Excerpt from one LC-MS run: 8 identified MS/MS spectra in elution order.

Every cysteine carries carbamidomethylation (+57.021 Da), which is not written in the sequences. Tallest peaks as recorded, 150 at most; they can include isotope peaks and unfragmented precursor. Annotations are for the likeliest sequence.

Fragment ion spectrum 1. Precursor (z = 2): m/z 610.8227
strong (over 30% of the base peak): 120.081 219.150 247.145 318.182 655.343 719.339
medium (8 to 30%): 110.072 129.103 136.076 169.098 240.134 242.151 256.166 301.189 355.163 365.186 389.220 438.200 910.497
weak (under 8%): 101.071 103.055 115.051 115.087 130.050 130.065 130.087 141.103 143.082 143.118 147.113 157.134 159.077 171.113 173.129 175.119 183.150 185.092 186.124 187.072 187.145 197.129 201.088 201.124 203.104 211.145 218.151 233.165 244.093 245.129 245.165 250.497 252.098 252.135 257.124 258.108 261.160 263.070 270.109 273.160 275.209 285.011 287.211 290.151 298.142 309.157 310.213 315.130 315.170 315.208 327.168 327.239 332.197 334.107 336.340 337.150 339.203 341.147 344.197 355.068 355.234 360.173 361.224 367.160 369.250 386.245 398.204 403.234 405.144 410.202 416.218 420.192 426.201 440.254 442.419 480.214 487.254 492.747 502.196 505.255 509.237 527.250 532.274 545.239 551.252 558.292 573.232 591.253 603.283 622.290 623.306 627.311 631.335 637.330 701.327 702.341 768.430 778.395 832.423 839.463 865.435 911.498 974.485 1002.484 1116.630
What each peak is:
147.113 y1
218.151 y2
365.186 y3
480.214 y4
551.252 y5
622.290 y6
719.339 y7
360.173 y7^2+
832.423 y8
247.145 b2
318.182 b3
389.220 b4
129.103 y1-H2O
130.087 y1-NH3
201.124 y2-NH3
301.189 y3-CH4SO
416.218 y4-CH4SO
487.254 y5-CH4SO
558.292 y6-CH4SO
655.343 y7-CH4SO
701.327 y7-H2O
768.430 y8-CH4SO
839.463 y9-CH4SO
910.497 y10-CH4SO
219.150 a2
361.224 a4
115.087 internal-AA-CO
141.103 internal-PA-CO
143.082 internal-AA
143.118 internal-VA-CO
159.077 internal-AD-CO
169.098 internal-PA
171.113 internal-VA
183.150 internal-IP-CO
187.072 internal-AD
211.145 internal-IP
240.134 internal-PAA
242.151 internal-VAA
256.166 internal-AAI
258.108 internal-AAD
263.070 internal-DM[Oxidation]
334.107 internal-ADM[Oxidation]
355.163 internal-PAAD
355.234 internal-VAAI
405.144 internal-AADM[Oxidation]
502.196 internal-PAADM[Oxidation]
573.232 internal-PAADM[Oxidation]A
120.081 imm(F)
911.498 y10-CH4SO isotope
Proposed sequence: FVAAIPAADM[Oxidation]AK
P(correct): 0.99
Alternatives: none found
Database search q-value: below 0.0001

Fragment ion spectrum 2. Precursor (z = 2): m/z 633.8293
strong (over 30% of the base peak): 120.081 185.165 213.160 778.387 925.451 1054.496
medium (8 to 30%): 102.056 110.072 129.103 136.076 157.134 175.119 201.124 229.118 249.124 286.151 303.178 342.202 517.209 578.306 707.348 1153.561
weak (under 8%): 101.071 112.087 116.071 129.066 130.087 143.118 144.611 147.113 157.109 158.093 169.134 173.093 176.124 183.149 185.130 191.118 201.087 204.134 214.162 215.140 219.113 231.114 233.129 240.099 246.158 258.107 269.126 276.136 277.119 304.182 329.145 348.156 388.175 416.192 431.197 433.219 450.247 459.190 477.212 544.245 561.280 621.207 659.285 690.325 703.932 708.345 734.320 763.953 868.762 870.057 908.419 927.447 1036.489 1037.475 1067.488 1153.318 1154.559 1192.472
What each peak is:
175.119 y1
303.178 y2
450.247 y3
578.306 y4
707.348 y5
778.387 y6
925.451 y7
1054.496 y8
1153.561 y9
213.160 b2
342.202 b3
157.109 y1-H2O
158.093 y1-NH3
286.151 y2-NH3
433.219 y3-NH3
561.280 y4-NH3
690.325 y5-NH3
908.419 y7-NH3
1036.489 y8-H2O
1037.475 y8-NH3
185.165 a2
173.093 internal-AE-CO
191.118 internal-FA-CO
201.087 internal-AE
201.124 internal-VE-CO
219.113 internal-FA
229.118 internal-VE
240.099 internal-EQ-H2O
249.124 internal-EF-CO
258.107 internal-EQ
276.136 internal-QF
277.119 internal-EF
329.145 internal-AEQ
348.156 internal-EFA
101.071 imm(Q)
102.056 imm(E)
112.087 imm(R-NH3)
120.081 imm(F)
176.124 y1 isotope
214.162 b2 isotope
304.182 y2 isotope
708.345 y5 isotope
1154.559 y9 isotope
Proposed sequence: IVEFAEQFQR
P(correct): 0.99
Alternatives: none found
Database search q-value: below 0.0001

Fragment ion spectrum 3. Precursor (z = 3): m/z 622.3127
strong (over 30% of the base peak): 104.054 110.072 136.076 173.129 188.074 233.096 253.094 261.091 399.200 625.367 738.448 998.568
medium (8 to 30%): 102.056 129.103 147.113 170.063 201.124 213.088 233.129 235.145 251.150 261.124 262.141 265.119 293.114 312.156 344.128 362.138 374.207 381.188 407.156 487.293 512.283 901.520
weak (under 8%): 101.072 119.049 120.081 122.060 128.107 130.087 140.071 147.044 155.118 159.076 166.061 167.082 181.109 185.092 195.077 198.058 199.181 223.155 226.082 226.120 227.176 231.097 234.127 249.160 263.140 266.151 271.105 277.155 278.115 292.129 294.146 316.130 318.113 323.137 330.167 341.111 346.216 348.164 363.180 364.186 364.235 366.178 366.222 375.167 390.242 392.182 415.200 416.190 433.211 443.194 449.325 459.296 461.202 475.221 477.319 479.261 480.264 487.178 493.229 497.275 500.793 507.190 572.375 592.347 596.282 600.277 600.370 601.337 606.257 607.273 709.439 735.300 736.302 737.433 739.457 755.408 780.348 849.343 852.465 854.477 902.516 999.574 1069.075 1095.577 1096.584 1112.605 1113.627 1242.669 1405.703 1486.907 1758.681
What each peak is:
147.113 y1
262.141 y2
399.200 y3
512.283 y4
625.367 y5
738.448 y6
901.520 y7
998.568 y8
1112.605 y9
261.091 b2
362.138 b3
461.202 b4
129.103 y1-H2O
130.087 y1-NH3
381.188 y3-H2O
1095.577 y9-NH3
344.128 b3-H2O
443.194 b4-H2O
606.257 b5-H2O
735.300 b6-H2O
849.343 b7-H2O
233.096 a2
433.211 a4
173.129 internal-TV-CO
199.181 internal-IL-CO
201.124 internal-TV
213.088 internal-ET-H2O
223.155 internal-IH-CO
227.176 internal-IL
231.097 internal-ET
233.129 internal-PY-CO
235.145 internal-VY-CO
249.160 internal-YI-CO
251.150 internal-IH
253.094 internal-HD
261.124 internal-PY
263.140 internal-VY
265.119 internal-YE-CO
277.155 internal-YI
293.114 internal-YE
312.156 internal-ETV-H2O
330.167 internal-ETV
364.186 internal-TVY
364.235 internal-LIH
366.178 internal-IHD
374.207 internal-PYI
375.167 internal-NPY
390.242 internal-YIL
392.182 internal-VYE
407.156 internal-YEN
477.319 internal-ILIH
479.261 internal-LIHD
487.293 internal-PYIL
493.229 internal-ETVY
737.433 internal-PYILIH
102.056 imm(E)
104.054 imm(M)
110.072 imm(H)
136.076 imm(Y)
480.264 internal-LIHD isotope
736.302 b6-H2O isotope
739.457 y6 isotope
902.516 y7 isotope
999.574 y8 isotope
1096.584 y9-NH3 isotope
Proposed sequence: METVYENPYILIHDK
P(correct): 0.99
Alternatives: none found
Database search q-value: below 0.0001
Source protein: Chaperonin GroEL (groL, A0A0B7GQ81)

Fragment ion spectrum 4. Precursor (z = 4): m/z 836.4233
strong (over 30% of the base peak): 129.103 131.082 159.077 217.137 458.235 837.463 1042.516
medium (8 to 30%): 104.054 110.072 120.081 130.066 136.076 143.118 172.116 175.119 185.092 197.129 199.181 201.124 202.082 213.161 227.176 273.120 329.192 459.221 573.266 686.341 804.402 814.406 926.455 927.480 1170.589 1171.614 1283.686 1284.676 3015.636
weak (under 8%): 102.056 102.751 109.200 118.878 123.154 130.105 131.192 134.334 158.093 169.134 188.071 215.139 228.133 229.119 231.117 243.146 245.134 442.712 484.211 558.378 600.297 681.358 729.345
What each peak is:
175.119 y1
329.192 y3
458.235 y4
573.266 y5
686.341 y6
814.406 y7
927.480 y8
1042.516 y9
1170.589 y10
1283.686 y11
159.077 b2
158.093 y1-NH3
484.211 b6-H2O
131.082 a2
199.181 internal-LI-CO
201.124 internal-LD-CO
202.082 internal-SN
227.176 internal-LI
228.133 internal-IN
229.119 internal-LD
243.146 internal-NK
273.120 internal-ASN
102.056 imm(E)
104.054 imm(M)
Proposed sequence: SAASNALDINKELDEDM[Oxidation]LIIKDIQIDEGPR
P(correct): 0.90
Alternatives: none found
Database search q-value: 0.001
Source protein: Large ribosomal subunit protein uL22 (rplV, A0A0B7H2S4)

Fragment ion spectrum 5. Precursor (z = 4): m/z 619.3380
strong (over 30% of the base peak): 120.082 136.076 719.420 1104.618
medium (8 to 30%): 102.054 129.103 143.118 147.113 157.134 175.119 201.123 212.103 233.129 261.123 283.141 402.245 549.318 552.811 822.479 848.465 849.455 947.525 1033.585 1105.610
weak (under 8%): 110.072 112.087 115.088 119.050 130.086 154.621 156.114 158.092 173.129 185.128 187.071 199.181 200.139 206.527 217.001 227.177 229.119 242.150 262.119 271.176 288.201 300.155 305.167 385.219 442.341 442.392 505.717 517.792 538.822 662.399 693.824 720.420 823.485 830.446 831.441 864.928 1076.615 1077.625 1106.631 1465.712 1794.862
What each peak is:
175.119 y1
288.201 y2
402.245 y3
549.318 y4
662.399 y5
719.420 y6
848.465 y7
947.525 y8
242.150 b2
822.479 b7
1033.585 b9
1104.618 b10
552.811 b10^2+
158.092 y1-NH3
271.176 y2-NH3
385.219 y3-NH3
830.446 y7-H2O
1076.615 a10
187.071 internal-EG
201.123 internal-VE-CO
212.103 internal-PN
229.119 internal-VE
233.129 internal-PY-CO
261.123 internal-PY
262.119 internal-FN
283.141 internal-PNA
300.155 internal-EGI
102.054 imm(E)
112.087 imm(R-NH3)
120.082 imm(F)
136.076 imm(Y)
720.420 y6 isotope
823.485 b7 isotope
1077.625 a10 isotope
Proposed sequence: IQDVRPIPNAPYYVEGIFNLR
P(correct): 0.99
Alternatives: none found
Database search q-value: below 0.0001
Source protein: Chemotaxis protein CheW (cheW, A0A0B7GQA5)

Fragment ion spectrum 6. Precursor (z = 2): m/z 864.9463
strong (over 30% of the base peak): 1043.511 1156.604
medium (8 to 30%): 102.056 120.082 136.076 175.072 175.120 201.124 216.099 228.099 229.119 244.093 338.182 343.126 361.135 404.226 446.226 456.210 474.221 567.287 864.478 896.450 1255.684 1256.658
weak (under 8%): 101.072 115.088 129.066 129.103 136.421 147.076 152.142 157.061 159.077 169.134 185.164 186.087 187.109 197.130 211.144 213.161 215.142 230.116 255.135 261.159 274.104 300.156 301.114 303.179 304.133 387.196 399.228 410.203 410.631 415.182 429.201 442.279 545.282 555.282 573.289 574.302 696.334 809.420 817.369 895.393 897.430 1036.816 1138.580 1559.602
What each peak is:
175.120 y1
303.179 y2
404.226 y3
567.287 y4
696.334 y5
809.420 y6
896.450 y7
1043.511 y8
1156.604 y9
1255.684 y10
175.072 b2
361.135 b4
474.221 b5
573.289 b6
387.196 y3-NH3
157.061 b2-H2O
228.099 b3-H2O
343.126 b4-H2O
456.210 b5-H2O
555.282 b6-H2O
147.076 a2
446.226 a5
159.077 internal-SA
185.164 internal-LV-CO
201.124 internal-SL
213.161 internal-LV
229.119 internal-DL
230.116 internal-TQ
261.159 internal-IF
274.104 internal-SAD
300.156 internal-ADL
399.228 internal-ADLV
101.072 imm(Q)
102.056 imm(E)
120.082 imm(F)
136.076 imm(Y)
Proposed sequence: SSADLVIFSLEYTQR
P(correct): 0.99
Alternatives: none found
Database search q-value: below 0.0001
Source protein: PilZ domain-containing protein (FUT82_13145, A0A0B7GVR4)

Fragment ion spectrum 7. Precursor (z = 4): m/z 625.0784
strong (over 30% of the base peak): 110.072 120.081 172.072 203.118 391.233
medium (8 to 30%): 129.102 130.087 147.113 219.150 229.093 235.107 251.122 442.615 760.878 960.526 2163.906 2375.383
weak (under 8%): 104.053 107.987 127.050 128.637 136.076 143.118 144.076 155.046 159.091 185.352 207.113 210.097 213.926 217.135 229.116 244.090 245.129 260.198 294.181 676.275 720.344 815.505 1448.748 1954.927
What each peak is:
147.113 y1
294.181 y2
391.233 y3
172.072 b2
229.093 b3
129.102 y1-H2O
130.087 y1-NH3
155.046 b2-NH3
760.878 b14-NH3^2+
144.076 a2
217.135 internal-PF-CO
229.116 internal-DI
244.090 internal-DAG
245.129 internal-PF
110.072 imm(H)
120.081 imm(F)
Proposed sequence: NGGIFVDIIRDEAHDAGLNVPFK
P(correct): 0.90
Alternatives: none found
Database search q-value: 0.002
Source protein: Tyrosine phenol-lyase (tpl, A0A0B7GY79)

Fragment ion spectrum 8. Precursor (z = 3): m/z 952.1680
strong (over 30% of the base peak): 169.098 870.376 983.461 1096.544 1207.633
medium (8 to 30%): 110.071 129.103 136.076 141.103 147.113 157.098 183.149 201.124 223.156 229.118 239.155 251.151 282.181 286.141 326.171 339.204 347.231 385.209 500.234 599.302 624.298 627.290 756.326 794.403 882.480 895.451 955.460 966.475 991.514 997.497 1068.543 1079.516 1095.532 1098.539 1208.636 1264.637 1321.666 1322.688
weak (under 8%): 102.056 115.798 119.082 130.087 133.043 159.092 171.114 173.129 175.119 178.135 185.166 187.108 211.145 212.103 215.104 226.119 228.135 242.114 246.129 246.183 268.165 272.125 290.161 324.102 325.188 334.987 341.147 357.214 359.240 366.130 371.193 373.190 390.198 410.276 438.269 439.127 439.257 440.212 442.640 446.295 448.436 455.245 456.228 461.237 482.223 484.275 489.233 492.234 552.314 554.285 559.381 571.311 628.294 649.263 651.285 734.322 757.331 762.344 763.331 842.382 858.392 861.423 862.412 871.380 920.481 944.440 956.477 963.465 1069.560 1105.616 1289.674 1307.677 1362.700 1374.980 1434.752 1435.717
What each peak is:
147.113 y1
246.183 y2
347.231 y3
446.295 y4
559.381 y5
882.480 y7
997.497 y8
1207.633 y10
251.151 b2
455.245 b4
627.290 b6
756.326 b7
870.376 b8
983.461 b9
492.234 b9^2+
1096.544 b10
1264.637 b12
1434.752 b14
1068.543 b20^2+
129.103 y1-H2O
130.087 y1-NH3
290.161 b3-H2O
1079.516 b10-NH3
223.156 a2
842.382 a8
955.460 a9
141.103 internal-PA-CO
157.098 internal-GV
169.098 internal-PA
171.114 internal-IG
173.129 internal-VT-CO
183.149 internal-LP-CO
201.124 internal-VT
211.145 internal-LP
212.103 internal-NP
228.135 internal-NL
229.118 internal-LD
282.181 internal-LPA
324.102 internal-YC
325.188 internal-NPL
326.171 internal-PLD
339.204 internal-PALG
373.190 internal-CIV
438.269 internal-NLLP
439.127 internal-DYC
440.212 internal-NPLD
489.233 internal-PLDY
552.314 internal-PALGVN
649.263 internal-PLDYC
102.056 imm(E)
110.071 imm(H)
133.043 imm(C(cam))
136.076 imm(Y)
628.294 b6 isotope
757.331 b7 isotope
871.380 b8 isotope
1208.636 y10 isotope
Proposed sequence: HIGFGDENLLPALGVNPLDYCIVTVK
P(correct): 0.99
Alternatives: none found
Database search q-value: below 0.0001

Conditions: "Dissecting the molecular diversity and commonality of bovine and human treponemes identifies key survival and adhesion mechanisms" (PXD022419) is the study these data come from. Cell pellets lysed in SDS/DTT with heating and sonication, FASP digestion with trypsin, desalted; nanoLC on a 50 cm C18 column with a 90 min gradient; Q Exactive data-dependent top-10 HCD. Sample conditions: material: cell pellet. Cleavage enzyme: trypsin. The instrument used was Q Exactive.